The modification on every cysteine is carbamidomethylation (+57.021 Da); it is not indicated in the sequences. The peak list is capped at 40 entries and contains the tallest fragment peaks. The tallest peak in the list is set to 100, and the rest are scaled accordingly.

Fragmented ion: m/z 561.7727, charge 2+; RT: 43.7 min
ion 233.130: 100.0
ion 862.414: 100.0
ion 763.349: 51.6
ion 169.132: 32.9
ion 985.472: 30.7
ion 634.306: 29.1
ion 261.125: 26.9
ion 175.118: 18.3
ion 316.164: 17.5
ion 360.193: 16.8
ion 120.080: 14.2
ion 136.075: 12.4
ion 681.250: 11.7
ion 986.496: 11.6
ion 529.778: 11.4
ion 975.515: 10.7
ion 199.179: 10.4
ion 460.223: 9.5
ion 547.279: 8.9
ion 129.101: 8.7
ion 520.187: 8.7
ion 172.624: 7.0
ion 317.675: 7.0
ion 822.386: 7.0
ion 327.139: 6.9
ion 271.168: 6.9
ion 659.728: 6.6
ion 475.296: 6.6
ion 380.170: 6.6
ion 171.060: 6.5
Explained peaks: y1 +R 175.118; y3 +WW 547.279; y4 +S 634.306; y5 +E 763.349; y6 +V 862.414; b2 +M[Oxidation]I 261.125; b3 +V 360.193; a2 233.130
ID: M[Oxidation]IVESWWR (0.99)
PTMs: oxidation on M1 | Error: -1.7 ppm | Backbone bonds with an ion: 5 of 7 | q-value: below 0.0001 | Source protein: Protein FAM91A1 (CELE_F33H2.2, O62219) | Protein positions: 163-170 | Taxon: Caenorhabditis elegans | Measured neutral mass: 1121.531 Da

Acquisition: The sample was obtained from Caenorhabditis elegans. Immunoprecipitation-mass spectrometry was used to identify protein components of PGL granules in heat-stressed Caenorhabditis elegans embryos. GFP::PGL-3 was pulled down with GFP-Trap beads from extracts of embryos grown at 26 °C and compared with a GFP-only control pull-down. Experimental condition: material: embryos; treatment: heat stress (26 °C); extract: GFP-Trap immunoprecipitation. enzyme=trypsin. Mass spectrometer Orbitrap Exploris 480, fragmentation HCD.